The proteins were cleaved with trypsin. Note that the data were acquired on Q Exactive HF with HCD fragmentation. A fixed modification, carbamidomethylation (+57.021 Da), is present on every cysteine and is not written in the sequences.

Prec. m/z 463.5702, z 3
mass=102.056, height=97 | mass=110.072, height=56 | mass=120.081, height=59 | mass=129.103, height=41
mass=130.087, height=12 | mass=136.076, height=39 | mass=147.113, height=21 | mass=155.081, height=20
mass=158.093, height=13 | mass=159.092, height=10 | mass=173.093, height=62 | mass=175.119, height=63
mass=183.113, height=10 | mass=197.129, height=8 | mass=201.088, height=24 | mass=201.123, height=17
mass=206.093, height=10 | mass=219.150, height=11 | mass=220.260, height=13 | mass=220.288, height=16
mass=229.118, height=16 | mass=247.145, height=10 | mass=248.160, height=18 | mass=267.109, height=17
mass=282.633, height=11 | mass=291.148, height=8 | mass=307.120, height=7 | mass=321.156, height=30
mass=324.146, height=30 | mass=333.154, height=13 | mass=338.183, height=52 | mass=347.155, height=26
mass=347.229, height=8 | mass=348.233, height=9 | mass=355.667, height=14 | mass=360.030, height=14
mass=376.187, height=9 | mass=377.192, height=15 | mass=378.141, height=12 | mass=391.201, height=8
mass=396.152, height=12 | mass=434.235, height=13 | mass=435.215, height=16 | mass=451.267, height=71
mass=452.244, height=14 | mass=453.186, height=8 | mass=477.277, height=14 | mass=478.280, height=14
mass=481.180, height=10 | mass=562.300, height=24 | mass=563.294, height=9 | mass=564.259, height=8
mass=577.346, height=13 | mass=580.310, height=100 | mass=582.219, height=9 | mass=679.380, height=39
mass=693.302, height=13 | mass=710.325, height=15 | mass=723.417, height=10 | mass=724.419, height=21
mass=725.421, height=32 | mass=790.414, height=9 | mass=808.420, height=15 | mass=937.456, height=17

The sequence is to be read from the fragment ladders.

The neutral mass is 1387.689 Da for the 3+ precursor at m/z 463.5702.

y series, C-terminal end first, starting from the mass of water plus a proton (19.018):
y1 175.119: +156.101 = R
y2 338.183: +163.064 = Y
y3 451.267: +113.084 = L/I
y4 580.310: +129.043 = E
y5 679.380: +99.070 = V
y6 808.420: +129.040 = E
y7 937.456: +129.036 = E
Difference between MH+ and the last y ion: 451.24 = an open gap

Series: b; read from: N-terminus; start: a proton (1.007):
b? 452.244: +451.237 = an open gap
b? 710.325: +258.081 = a mass that would fit E + E

Together the steps give <451.237>EEVELYR, with each open stretch written as its mass. Leu and Ile weigh the same, so both are written L.

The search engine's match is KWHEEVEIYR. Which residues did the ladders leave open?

Gap 451.237 -> KWH (451.233)
The peptide's calculated mass is 1387.688 Da.

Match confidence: very high
What each peak is: 102.06 -> imm(E), 110.07 -> imm(H), 136.08 -> imm(Y), 158.09 -> b2^2+, 159.09 -> imm(W), 175.12 -> y1, 201.12 -> internal EV-CO, 229.12 -> internal EV, 267.11 -> internal HE, 282.63 -> b4-NH3^2+, 291.15 -> b4^2+, 321.16 -> y2-NH3, 324.15 -> internal WH, 338.18 -> y2, 347.16 -> b5-NH3^2+, 355.67 -> b5^2+, 378.14 -> internal HEE-H2O, 396.15 -> internal HEE, 434.24 -> b3-H2O, 435.22 -> b3-NH3, 451.27 -> y3, 452.24 -> b3, 453.19 -> internal WHE, 562.30 -> y4-H2O, 564.26 -> b4-NH3, 580.31 -> y4, 679.38 -> y5, 693.30 -> b5-NH3, 710.33 -> b5, 790.41 -> y6-H2O, 808.42 -> y6, 937.46 -> y7